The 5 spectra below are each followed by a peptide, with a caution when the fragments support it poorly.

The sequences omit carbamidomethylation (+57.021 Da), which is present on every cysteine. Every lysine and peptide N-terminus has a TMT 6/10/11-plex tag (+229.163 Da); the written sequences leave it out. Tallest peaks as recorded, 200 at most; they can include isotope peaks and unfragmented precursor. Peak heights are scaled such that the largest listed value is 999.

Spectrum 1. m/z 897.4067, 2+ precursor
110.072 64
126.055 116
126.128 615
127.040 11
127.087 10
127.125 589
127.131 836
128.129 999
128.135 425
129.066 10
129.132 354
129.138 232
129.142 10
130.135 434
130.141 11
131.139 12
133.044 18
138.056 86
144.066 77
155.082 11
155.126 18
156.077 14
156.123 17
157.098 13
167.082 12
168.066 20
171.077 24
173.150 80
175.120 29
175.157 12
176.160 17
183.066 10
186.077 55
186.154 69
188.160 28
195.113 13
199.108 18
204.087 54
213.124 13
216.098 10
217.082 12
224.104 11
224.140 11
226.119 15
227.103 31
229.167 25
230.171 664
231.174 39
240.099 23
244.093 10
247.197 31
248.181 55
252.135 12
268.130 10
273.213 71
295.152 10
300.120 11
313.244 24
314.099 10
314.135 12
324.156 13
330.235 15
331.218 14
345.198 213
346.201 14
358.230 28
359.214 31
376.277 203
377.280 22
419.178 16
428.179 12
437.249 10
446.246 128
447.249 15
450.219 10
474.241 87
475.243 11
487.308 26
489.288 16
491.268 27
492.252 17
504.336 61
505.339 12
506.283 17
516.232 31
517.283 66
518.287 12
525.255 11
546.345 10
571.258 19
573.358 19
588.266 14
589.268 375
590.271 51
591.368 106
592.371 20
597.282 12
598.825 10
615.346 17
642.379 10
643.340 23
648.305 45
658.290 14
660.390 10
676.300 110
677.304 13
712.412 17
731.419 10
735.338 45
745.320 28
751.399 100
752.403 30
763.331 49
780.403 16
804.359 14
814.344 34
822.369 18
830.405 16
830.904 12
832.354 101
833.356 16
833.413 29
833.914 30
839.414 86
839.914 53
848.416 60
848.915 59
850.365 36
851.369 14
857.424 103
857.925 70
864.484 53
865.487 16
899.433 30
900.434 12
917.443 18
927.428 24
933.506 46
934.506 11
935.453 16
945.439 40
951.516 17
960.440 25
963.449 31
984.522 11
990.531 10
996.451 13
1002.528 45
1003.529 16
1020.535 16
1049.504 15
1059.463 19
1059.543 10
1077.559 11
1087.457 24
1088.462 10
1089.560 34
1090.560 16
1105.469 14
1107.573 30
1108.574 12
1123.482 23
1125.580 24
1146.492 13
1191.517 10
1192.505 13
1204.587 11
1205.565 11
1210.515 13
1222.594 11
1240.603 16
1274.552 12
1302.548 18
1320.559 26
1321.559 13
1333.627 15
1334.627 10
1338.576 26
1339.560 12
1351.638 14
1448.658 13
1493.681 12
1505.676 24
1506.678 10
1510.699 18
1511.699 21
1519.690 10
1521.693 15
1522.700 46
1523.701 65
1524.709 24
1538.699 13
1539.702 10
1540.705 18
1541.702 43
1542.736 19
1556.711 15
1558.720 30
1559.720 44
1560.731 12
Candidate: DEDSSS(+79.97)LCSQK (prob. 0.85) / DEDSS(+79.97)SLCSQK (prob. 0.10)
Modified residues: phosphorylation on S6 | Error: +1.8 ppm
Fragment annotation for the first candidate: 376.28 y1+; 504.34 y2+; 591.37 y3+; 751.40 y4+; 864.48 y5+; 345.20 b1+; 474.24 b2+; 589.27 b3+; 676.30 b4+; 763.33 b5+; 487.31 y2-NH3+; 573.36 y3-H2O+; 933.51 y6-H3PO4+; 1020.54 y7-H3PO4+; 1107.57 y8-H3PO4+; 1222.59 y9-H3PO4+; 1351.64 y10-H3PO4+; 571.26 b3-H2O+; 658.29 b4-H2O+; 745.32 b5-H2O+; 832.35 b6-H3PO4+; 945.44 b7-H3PO4+; 1105.47 b8-H3PO4+; 1192.51 b9-H3PO4+; 446.25 a2+; 648.31 a4+; 735.34 a5+; 848.42 prec-H3PO4++; 133.04 imm(C(cam)); 230.17 tag ion; 126.13 reporter ion; 127.13 reporter ion; 127.13 reporter ion; 128.13 reporter ion; 128.14 reporter ion; 129.13 reporter ion; 129.14 reporter ion; 129.14 reporter ion; 130.14 reporter ion; 130.14 reporter ion; 131.14 reporter ion; 231.17 tag ion M+1; 346.20 b1+ M+1; 377.28 y1+ M+1; 447.25 a2+ M+1; 475.24 b2+ M+1; 505.34 y2+ M+1; 590.27 b3+ M+1; 592.37 y3+ M+1; 677.30 b4+ M+1; 752.40 y4+ M+1; 833.36 b6-H3PO4+ M+1; 848.92 prec-H3PO4++ M+1; 865.49 y5+ M+1; 934.51 y6-H3PO4+ M+1; 1108.57 y8-H3PO4+ M+1

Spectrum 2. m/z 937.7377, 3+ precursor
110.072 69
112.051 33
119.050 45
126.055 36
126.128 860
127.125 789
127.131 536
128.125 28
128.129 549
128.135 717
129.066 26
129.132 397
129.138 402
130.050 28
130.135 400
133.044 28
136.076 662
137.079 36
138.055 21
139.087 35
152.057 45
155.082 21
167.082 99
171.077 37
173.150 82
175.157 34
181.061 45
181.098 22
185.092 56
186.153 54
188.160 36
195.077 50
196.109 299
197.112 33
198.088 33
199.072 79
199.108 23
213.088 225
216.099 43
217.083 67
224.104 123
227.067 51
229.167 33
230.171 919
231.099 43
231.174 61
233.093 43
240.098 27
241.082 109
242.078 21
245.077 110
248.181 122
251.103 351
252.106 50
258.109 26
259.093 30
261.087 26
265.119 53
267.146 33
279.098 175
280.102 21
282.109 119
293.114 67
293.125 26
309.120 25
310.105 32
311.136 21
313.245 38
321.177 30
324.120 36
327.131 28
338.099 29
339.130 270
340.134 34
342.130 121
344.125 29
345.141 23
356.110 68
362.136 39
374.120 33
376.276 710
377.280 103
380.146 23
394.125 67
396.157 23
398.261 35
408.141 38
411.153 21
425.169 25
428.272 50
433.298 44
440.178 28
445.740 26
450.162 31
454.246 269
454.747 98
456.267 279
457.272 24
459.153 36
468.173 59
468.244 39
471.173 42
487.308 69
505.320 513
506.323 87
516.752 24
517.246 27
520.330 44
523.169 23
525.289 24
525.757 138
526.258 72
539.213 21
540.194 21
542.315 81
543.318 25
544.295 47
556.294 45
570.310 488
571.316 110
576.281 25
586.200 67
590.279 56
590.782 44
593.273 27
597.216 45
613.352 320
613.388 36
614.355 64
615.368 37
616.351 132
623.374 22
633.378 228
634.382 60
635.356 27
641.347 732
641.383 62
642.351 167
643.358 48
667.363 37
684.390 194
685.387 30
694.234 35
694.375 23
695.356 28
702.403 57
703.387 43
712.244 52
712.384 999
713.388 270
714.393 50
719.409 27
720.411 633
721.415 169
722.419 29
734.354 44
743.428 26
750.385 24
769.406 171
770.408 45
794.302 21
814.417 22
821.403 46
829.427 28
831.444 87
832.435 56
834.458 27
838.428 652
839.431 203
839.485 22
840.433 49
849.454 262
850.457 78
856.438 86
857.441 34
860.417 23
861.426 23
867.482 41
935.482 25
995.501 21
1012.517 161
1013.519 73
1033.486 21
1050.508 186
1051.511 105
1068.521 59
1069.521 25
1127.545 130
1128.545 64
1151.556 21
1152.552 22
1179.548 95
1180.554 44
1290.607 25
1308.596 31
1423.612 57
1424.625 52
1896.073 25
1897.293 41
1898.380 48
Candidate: PENAAGS(+79.97)PDEEDYDYESQEK (prob. 0.99)
Modified residues: phosphorylation on S7 | Error: +2.2 ppm
Fragment annotation: 376.28 y1+; 505.32 y2+; 633.38 y3+; 720.41 y4+; 849.45 y5+; 1012.52 y6+; 1127.55 y7+; 1290.61 y8+; 456.27 b2+; 570.31 b3+; 641.35 b4+; 712.38 b5+; 769.41 b6+; 487.31 y2-H2O+; 615.37 y3-H2O+; 616.35 y3-NH3+; 702.40 y4-H2O+; 703.39 y4-NH3+; 831.44 y5-H2O+; 832.44 y5-NH3+; 694.38 b5-H2O+; 695.36 b5-NH3+; 838.43 b7-H3PO4+; 935.48 b8-H3PO4+; 1050.51 b9-H3PO4+; 1179.55 b10-H3PO4+; 1308.60 b11-H3PO4+; 1423.61 b12-H3PO4+; 428.27 a2+; 542.32 a3+; 613.35 a4+; 684.39 a5+; 129.07 int(AG); 185.09 int(PD-CO); 198.09 int(SQ-H2O); 199.07 int(ES-H2O); 213.09 int(PD); 216.10 int(SQ); 217.08 int(ES); 227.07 int(DE-H2O); 231.10 int(EE-CO); 240.10 int(QE-H2O); 241.08 int(EE-H2O); 245.08 int(DE); 251.10 int(DY-CO); 258.11 int(QE); 259.09 int(EE); 265.12 int(YE-CO); 279.10 int(DY); 293.11 int(YE); 324.12 int(PDE-H2O); 327.13 int(ESQ-H2O); 342.13 int(PDE); 345.14 int(ESQ); 356.11 int(DEE-H2O); 362.14 int(YES-H2O); 374.12 int(DEE); 380.15 int(YES); 394.13 int(DYD); 408.14 int(EDY); 471.17 int(PDEE); 523.17 int(EDYD); 586.20 int(PDEED); 136.08 imm(Y); 230.17 tag ion; 126.13 reporter ion; 127.13 reporter ion; 127.13 reporter ion; 128.13 reporter ion; 128.13 reporter ion; 128.14 reporter ion; 129.13 reporter ion; 129.14 reporter ion; 130.14 reporter ion; 137.08 imm(Y) M+1; 231.17 tag ion M+1; 252.11 int(DY-CO) M+1; 280.10 int(DY) M+1; 377.28 y1+ M+1; 457.27 b2+ M+1; 506.32 y2+ M+1; 543.32 a3+ M+1; 571.32 b3+ M+1; 614.36 a4+ M+1; 634.38 y3+ M+1; 642.35 b4+ M+1; 643.36 b4+ M+2; 685.39 a5+ M+1; 713.39 b5+ M+1; 714.39 b5+ M+2; 721.42 y4+ M+1; 722.42 y4+ M+2; 770.41 b6+ M+1; 839.43 b7-H3PO4+ M+1; 840.43 b7-H3PO4+ M+2; 850.46 y5+ M+1; 1013.52 y6+ M+1; 1051.51 b9-H3PO4+ M+1; 1128.55 y7+ M+1; 1180.55 b10-H3PO4+ M+1; 1424.63 b12-H3PO4+ M+1

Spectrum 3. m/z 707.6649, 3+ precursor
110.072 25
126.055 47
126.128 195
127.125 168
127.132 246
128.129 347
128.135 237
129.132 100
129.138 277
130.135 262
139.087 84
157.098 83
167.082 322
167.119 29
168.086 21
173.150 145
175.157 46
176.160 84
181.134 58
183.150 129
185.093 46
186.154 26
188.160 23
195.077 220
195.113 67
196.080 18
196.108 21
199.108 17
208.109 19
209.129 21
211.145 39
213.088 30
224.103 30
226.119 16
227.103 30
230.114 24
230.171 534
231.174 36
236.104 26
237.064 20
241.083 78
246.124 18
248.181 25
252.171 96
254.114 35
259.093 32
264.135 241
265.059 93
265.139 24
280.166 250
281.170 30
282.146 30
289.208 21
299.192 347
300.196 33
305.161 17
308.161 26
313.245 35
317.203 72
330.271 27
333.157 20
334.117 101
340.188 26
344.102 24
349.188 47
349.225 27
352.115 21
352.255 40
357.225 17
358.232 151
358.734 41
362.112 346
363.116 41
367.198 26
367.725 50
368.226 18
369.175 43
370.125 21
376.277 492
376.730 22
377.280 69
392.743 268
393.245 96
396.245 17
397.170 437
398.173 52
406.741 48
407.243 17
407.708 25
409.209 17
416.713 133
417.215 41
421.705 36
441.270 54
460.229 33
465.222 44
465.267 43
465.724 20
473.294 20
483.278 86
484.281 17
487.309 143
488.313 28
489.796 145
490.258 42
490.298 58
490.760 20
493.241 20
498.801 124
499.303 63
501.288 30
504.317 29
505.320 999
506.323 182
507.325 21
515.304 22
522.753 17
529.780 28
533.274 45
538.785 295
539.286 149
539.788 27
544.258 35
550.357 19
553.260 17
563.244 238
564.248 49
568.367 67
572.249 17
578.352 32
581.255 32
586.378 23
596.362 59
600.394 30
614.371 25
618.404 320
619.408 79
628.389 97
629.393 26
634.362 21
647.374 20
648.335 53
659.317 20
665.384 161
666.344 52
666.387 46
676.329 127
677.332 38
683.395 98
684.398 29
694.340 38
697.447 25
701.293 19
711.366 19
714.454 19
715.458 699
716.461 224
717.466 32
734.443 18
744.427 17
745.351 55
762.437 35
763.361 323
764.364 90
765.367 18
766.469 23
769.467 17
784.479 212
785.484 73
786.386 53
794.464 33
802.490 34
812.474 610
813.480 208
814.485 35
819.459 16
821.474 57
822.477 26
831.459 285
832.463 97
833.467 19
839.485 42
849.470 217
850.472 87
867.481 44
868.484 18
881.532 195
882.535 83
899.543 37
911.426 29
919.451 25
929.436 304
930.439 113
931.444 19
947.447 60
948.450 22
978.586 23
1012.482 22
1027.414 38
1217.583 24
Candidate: S(+79.97)PSLS(+79.97)PSPPS(+79.97)PIEK (prob. 0.55) / S(+79.97)PSLSPS(+79.97)PPS(+79.97)PIEK (prob. 0.40)
Fragment annotation for the first candidate: 376.28 y1+; 505.32 y2+; 618.40 y3+; 715.46 y4+; 358.23 y4++; 490.26 y6++; 538.79 y7++; 397.17 b1+; 581.26 b3+; 694.34 b4+; 487.31 y2-H2O+; 600.39 y3-H2O+; 697.45 y4-H2O+; 349.23 y4-H2O++; 784.48 y5-H3PO4+; 392.74 y5-H3PO4++; 881.53 y6-H3PO4+; 441.27 y6-H3PO4++; 978.59 y7-H3PO4+; 489.80 y7-H3PO4++; 529.78 y7-H2O++; 396.25 b2-H3PO4+; 483.28 b3-H3PO4+; 563.24 b3-H2O+; 596.36 b4-H3PO4+; 676.33 b4-H2O+; 763.36 b5-H3PO4+; 947.45 b7-H3PO4+; 1027.41 b7-H2O+; 369.18 a1+; 553.26 a3+; 666.34 a4+; 157.10 int(PS-CO); 167.08 int(PS-H2O); 167.12 int(PP-CO); 183.15 int(PI-CO); 185.09 int(PS); 195.11 int(PP); 211.15 int(PI); 237.06 int(S(+79.97)P-CO); 264.14 int(PSP-H2O); 265.06 int(S(+79.97)P); 282.15 int(PSP); 340.19 int(PIE); 344.10 int(PPS(+79.97)-H2O); 362.11 int(PPS(+79.97)); 572.25 int(PPS(+79.97)PI); 701.29 int(PPS(+79.97)PIE); 230.17 tag ion; 126.13 reporter ion; 127.13 reporter ion; 127.13 reporter ion; 128.13 reporter ion; 128.14 reporter ion; 129.13 reporter ion; 129.14 reporter ion; 130.14 reporter ion; 168.09 int(PS-H2O) M+1; 231.17 tag ion M+1; 265.14 int(PSP-H2O) M+1; 358.73 y4++ M+1; 363.12 int(PPS(+79.97)) M+1; 377.28 y1+ M+1; 393.25 y5-H3PO4++ M+1; 398.17 b1+ M+1; 484.28 b3-H3PO4+ M+1; 488.31 y2-H2O+ M+1; 490.30 y7-H3PO4++ M+1; 490.76 y6++ M+1; 506.32 y2+ M+1; 507.33 y2+ M+2; 539.29 y7++ M+1; 539.79 y7++ M+2; 564.25 b3-H2O+ M+1; 619.41 y3+ M+1; 677.33 b4-H2O+ M+1; 716.46 y4+ M+1; 717.47 y4+ M+2; 764.36 b5-H3PO4+ M+1; 765.37 b5-H3PO4+ M+2; 785.48 y5-H3PO4+ M+1; 882.54 y6-H3PO4+ M+1; 948.45 b7-H3PO4+ M+1

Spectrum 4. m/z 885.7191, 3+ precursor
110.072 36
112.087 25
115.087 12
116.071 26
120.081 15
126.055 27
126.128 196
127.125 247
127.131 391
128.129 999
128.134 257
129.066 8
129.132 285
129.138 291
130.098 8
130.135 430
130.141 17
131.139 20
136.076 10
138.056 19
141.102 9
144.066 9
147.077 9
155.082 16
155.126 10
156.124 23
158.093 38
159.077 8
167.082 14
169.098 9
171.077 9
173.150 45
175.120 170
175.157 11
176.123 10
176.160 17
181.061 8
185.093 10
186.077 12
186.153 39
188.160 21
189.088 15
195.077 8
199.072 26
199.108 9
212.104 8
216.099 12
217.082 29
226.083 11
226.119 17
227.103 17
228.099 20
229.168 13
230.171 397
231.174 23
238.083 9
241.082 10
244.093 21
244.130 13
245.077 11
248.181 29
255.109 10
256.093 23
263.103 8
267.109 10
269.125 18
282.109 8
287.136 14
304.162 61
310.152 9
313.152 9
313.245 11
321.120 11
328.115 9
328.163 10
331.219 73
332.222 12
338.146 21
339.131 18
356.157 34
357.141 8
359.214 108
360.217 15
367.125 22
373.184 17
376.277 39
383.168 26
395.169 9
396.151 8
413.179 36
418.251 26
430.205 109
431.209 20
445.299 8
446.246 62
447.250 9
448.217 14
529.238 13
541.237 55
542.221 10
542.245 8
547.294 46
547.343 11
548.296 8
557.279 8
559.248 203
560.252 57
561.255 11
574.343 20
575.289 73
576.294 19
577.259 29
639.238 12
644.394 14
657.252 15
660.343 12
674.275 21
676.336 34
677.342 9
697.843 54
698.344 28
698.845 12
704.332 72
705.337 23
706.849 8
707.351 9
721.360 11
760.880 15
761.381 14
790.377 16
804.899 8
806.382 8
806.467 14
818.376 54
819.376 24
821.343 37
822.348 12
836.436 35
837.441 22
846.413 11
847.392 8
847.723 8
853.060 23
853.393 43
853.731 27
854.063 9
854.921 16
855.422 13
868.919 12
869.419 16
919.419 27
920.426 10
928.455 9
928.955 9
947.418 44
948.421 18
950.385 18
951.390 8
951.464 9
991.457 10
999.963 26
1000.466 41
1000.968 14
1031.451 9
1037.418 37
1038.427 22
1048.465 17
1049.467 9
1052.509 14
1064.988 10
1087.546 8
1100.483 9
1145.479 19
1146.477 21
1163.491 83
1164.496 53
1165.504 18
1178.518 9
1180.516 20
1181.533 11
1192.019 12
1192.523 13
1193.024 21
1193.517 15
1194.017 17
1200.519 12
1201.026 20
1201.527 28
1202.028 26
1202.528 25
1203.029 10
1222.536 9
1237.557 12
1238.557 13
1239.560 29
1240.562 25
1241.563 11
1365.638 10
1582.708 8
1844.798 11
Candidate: ESEENETDKSEFDEGS(+79.97)ER (prob. 0.99)
Modified residues: phosphorylation on S16 | Error: +3.0 ppm
Fragment annotation: 175.12 y1+; 304.16 y2+; 359.21 b1+; 446.25 b2+; 575.29 b3+; 704.33 b4+; 818.38 b5+; 947.42 b6+; 1048.47 b7+; 1163.49 b8+; 760.88 b9++; 868.92 b11++; 999.96 b13++; 158.09 y1-NH3+; 287.14 y2-NH3+; 373.18 y3-H3PO4+; 430.21 y4-H3PO4+; 559.25 y5-H3PO4+; 674.28 y6-H3PO4+; 821.34 y7-H3PO4+; 950.39 y8-H3PO4+; 1037.42 y9-H3PO4+; 697.84 y10-H3PO4++; 557.28 b3-H2O+; 1145.48 b8-H2O+; 991.46 b13-NH3++; 331.22 a1+; 418.25 a2+; 547.29 a3+; 676.34 a4+; 790.38 a5+; 919.42 a6+; 853.06 prec-H3PO4+++; 189.09 int(SE-CO); 199.07 int(SE-H2O); 216.10 int(EN-CO); 217.08 int(SE); 226.08 int(EN-H2O); 244.09 int(EN); 245.08 int(DE); 263.10 int(FD); 445.30 int(KS); 574.34 int(TDK); 112.09 imm(R-NH3); 120.08 imm(F); 230.17 tag ion; 126.13 reporter ion; 127.13 reporter ion; 127.13 reporter ion; 128.13 reporter ion; 128.13 reporter ion; 129.13 reporter ion; 129.14 reporter ion; 130.14 reporter ion; 130.14 reporter ion; 131.14 reporter ion; 176.12 y1+ M+1; 231.17 tag ion M+1; 332.22 a1+ M+1; 360.22 b1+ M+1; 431.21 y4-H3PO4+ M+1; 447.25 b2+ M+1; 548.30 a3+ M+1; 560.25 y5-H3PO4+ M+1; 561.26 y5-H3PO4+ M+2; 576.29 b3+ M+1; 677.34 a4+ M+1; 698.34 y10-H3PO4++ M+1; 698.85 y10-H3PO4++ M+2; 705.34 b4+ M+1; 761.38 b9++ M+1; 819.38 b5+ M+1; 822.35 y7-H3PO4+ M+1; 853.39 prec-H3PO4+++ M+1; 853.73 prec-H3PO4+++ M+2; 854.06 prec-H3PO4+++ M+3; 869.42 b11++ M+1; 920.43 a6+ M+1; 948.42 b6+ M+1; 951.39 y8-H3PO4+ M+1; 1000.47 b13++ M+1; 1000.97 b13++ M+2; 1038.43 y9-H3PO4+ M+1; 1049.47 b7+ M+1; 1146.48 b8-H2O+ M+1; 1164.50 b8+ M+1; 1165.50 b8+ M+2

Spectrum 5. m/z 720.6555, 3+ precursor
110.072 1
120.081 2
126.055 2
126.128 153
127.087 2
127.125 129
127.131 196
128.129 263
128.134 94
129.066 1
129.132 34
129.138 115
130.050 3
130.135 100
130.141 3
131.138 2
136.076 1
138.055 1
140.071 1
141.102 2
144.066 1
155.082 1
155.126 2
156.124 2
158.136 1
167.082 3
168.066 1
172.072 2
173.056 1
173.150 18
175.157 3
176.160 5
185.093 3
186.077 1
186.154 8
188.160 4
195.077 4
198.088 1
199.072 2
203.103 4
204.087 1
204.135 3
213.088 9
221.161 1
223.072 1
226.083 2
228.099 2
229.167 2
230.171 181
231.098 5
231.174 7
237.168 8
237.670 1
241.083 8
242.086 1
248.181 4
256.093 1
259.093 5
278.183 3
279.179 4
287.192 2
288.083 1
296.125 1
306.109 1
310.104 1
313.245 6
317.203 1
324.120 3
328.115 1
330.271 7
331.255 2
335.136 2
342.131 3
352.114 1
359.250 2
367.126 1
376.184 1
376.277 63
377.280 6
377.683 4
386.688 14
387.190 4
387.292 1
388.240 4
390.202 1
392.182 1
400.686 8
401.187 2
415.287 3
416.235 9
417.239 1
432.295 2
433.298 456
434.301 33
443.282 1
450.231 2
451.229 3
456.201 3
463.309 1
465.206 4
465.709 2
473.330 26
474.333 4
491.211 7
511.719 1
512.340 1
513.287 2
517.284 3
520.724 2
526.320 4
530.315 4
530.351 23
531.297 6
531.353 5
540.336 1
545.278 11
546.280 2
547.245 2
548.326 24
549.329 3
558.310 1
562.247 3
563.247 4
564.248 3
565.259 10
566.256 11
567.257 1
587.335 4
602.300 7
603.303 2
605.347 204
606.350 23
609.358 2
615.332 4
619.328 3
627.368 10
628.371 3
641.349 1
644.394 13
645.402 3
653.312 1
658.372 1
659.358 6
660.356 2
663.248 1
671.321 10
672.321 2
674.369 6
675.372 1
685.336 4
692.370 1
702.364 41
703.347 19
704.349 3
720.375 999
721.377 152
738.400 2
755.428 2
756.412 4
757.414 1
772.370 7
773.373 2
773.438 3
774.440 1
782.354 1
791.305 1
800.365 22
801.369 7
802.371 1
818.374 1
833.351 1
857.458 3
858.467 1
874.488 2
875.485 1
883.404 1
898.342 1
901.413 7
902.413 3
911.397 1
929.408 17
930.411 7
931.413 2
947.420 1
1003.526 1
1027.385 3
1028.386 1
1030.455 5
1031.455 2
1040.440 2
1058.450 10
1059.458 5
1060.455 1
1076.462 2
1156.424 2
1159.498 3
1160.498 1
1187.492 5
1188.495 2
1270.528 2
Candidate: unknown

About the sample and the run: Sample organism: Mus musculus. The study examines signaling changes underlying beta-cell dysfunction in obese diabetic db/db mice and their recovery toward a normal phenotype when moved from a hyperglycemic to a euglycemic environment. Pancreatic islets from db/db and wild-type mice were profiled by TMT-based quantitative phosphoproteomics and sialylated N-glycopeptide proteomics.